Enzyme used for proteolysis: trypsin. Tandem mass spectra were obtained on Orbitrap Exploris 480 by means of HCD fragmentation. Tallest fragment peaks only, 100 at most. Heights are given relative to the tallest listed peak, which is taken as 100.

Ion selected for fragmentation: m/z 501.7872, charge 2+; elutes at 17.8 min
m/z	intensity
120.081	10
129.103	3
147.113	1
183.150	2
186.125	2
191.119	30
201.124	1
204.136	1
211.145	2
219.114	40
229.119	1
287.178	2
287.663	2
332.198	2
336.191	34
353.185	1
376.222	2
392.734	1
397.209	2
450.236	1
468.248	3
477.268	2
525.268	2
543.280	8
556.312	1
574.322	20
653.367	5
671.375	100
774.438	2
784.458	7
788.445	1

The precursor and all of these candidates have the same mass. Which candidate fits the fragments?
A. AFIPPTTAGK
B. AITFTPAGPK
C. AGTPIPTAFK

Option: A; peptide: AFIPPTTAGK. b and y ions that find a matching peak: 12 for A, 1 for B and 1 for C.

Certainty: 99%
Interpreted peaks:
mz,ion
147.11,y1
204.14,y2
376.22,y4
477.27,y5
574.32,y6
287.66,y6++
671.38,y7
336.19,y7++
784.46,y8
392.73,y8++
219.11,b2
332.20,b3
129.10,y1-H2O
186.13,y2-H2O
556.31,y6-H2O
653.37,y7-H2O
191.12,a2
183.15,internal-IP-CO
211.15,internal-IP
397.21,internal-PPTT
468.25,internal-PPTTA
525.27,internal-PPTTAG
120.08,imm F